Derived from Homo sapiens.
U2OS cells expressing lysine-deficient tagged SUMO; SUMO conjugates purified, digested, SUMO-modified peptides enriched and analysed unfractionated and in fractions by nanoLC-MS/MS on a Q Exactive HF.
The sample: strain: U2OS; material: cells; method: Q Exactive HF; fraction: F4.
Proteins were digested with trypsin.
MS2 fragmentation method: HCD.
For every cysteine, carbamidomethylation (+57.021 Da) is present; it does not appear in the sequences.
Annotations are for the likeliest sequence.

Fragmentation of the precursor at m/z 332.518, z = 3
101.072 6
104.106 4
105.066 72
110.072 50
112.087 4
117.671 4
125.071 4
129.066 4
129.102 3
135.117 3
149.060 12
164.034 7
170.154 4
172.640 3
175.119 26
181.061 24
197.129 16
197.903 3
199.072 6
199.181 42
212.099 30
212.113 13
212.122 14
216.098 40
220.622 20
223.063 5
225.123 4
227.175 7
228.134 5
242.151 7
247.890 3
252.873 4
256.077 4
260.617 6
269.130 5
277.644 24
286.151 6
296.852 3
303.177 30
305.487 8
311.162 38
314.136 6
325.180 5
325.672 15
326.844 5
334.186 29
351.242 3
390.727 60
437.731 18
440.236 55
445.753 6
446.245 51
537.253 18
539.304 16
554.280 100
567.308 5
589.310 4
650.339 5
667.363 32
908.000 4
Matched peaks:
* 101.072 = imm(Q)
* 110.072 = imm(H)
* 112.087 = imm(R-NH3)
* 175.119 = y1
* 199.072 = b2-NH3
* 199.181 = internal LI-CO
* 216.098 = b2
* 220.622 = y3^2+
* 227.175 = internal LI
* 228.134 = internal IN
* 242.151 = internal QL
* 269.130 = y4-NH3^2+
* 277.644 = y4^2+
* 286.151 = y2-NH3
* 303.177 = y2
* 325.672 = y5-NH3^2+
* 326.844 = parent-NH3^3+
* 334.186 = y5^2+
* 390.727 = y6^2+
* 440.236 = y3
* 446.245 = y7-NH3^2+
* 537.253 = y4-NH3
* 554.280 = y4
* 650.339 = y5-NH3
* 667.363 = y5
Top candidate: SQLINHQR - secure
Calculated mass: 994.5308 Da
From protein: Zinc finger protein 84 (ZNF84, P51523)
Organism: Homo sapiens
Precursor neutral mass: 994.532 Da